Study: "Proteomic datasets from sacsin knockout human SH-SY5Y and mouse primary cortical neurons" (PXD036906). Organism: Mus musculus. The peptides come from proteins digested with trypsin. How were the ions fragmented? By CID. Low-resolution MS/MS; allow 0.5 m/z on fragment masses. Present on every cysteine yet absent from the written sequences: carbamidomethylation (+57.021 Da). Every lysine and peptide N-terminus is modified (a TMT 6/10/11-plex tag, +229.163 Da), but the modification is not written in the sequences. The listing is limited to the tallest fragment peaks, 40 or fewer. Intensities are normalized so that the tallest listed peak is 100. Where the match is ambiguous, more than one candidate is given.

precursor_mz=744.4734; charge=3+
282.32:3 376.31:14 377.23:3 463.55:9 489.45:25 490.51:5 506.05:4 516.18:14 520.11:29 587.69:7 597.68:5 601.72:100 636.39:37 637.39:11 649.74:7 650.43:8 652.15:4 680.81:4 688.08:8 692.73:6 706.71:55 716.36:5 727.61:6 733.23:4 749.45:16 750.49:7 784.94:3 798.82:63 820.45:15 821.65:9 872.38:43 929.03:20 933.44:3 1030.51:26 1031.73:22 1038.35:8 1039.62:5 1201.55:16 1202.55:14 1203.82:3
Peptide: RLQVAQLYPIAIFIK
Assignment confidence: 99%
Modifications: only the fixed ones; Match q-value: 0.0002; Protein match: Disks large homolog 2 (Dlg2, Q91XM9); Location: 765-779; Species: Mus musculus; Observed mass: 2230.398 Da; Order not fixed by the main ion series: R1-Q6
Fragment assignments:
282.32 3 none
376.31 14 y(1)
377.23 3 y(1) M+1
463.55 9 b(6)++
489.45 25 y(2)
490.51 5 y(2) M+1
506.05 4 none
516.18 14 y(7)++
520.11 29 b(7)++
587.69 7 none
597.68 5 y(8)++
601.72 100 b(8)++
636.39 37 y(3)
637.39 11 y(3) M+1
649.74 7 b(9)++
650.43 8 none
652.15 4 none
680.81 4 none
688.08 8 none
692.73 6 none
706.71 55 b(10)++
716.36 5 none
727.61 6 none
733.23 4 none
749.45 16 y(4)
750.49 7 y(4) M+1
784.94 3 none
798.82 63 b(12)++
820.45 15 y(5)
821.65 9 y(5) M+1
872.38 43 b(13)++
929.03 20 b(14)++
933.44 3 y(6)
1030.51 26 y(7)
1031.73 22 none
1038.35 8 none
1039.62 5 none
1201.55 16 b(8)
1202.55 14 b(8) M+1
1203.82 3 none